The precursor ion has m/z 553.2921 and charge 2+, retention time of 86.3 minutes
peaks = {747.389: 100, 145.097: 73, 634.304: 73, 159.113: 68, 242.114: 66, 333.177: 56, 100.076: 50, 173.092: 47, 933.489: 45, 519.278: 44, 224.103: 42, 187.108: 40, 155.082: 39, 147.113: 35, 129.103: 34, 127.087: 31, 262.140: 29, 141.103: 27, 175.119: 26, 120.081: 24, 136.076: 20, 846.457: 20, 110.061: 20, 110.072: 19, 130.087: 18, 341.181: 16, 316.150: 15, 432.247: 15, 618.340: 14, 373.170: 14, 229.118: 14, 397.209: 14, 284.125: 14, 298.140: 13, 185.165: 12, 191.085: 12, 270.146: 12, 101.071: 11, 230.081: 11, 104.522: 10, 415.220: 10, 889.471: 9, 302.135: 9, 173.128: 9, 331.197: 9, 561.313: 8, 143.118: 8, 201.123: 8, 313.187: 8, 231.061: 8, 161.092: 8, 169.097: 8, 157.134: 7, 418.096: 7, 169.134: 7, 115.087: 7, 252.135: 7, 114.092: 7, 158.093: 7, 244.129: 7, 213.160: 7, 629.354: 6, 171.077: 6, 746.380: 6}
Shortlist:
#1 ATSVIDSVADK, 99%
Modifications: none; Elemental formula: C46H80N12O19; Matched intensity: 66%; Backbone bonds with an ion: 9 of 10; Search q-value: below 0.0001
Assigned peaks: {"147.11": "y1", "262.14": "y2", "333.18": "y3", "432.25": "y4", "519.28": "y5", "634.30": "y6", "747.39": "y7", "846.46": "y8", "933.49": "y9", "173.09": "b2", "129.10": "y1-H2O", "130.09": "y1-NH3", "244.13": "y2-H2O", "316.15": "y3-NH3", "415.22": "y4-NH3", "155.08": "b2-H2O", "242.11": "b3-H2O", "341.18": "b4-H2O", "145.10": "a2", "159.11": "int SV-CO", "169.10": "int SV-H2O", "185.17": "int VI-CO", "187.11": "int SV", "201.12": "int ID-CO", "213.16": "int VI", "229.12": "int ID", "284.13": "int DSV-H2O", "302.14": "int DSV", "373.17": "int DSVA"}

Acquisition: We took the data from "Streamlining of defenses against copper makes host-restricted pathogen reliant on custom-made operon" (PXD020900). Sample: Bordetella bronchiseptica. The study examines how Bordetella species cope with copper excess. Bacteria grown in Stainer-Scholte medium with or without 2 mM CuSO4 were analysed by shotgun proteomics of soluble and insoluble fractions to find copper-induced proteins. Conditions of this sample: material: cells; medium: Stainer-Scholte medium. enzyme=trypsin. What were the spectra measured on? Q Exactive.